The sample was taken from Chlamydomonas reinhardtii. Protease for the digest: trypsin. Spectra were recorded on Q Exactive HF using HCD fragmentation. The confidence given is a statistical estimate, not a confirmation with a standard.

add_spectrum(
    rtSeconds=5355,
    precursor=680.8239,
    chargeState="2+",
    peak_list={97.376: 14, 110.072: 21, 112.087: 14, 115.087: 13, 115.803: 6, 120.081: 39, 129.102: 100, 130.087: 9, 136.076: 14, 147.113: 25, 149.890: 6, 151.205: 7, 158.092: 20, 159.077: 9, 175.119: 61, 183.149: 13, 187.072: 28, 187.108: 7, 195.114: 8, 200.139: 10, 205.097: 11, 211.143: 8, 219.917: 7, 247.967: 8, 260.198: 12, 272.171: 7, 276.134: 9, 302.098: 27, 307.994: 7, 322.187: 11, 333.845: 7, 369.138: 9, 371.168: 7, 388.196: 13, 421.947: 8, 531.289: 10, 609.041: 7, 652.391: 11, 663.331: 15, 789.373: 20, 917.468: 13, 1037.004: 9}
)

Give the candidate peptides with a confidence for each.
* ADDAAKEEEVQR (99%)

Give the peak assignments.
imm(R-NH3) at 112.087, y1-NH3 at 158.092, a2 at 159.077, y1 at 175.119, b2 at 187.072, b3 at 302.098, y4 at 531.289, y6 at 789.373, y7 at 917.468

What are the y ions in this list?
y1, y4, y6 and y7.

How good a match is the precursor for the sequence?
theoretical_mz=680.8206; error=+4.9 ppm.

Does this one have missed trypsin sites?
1, namely after K6.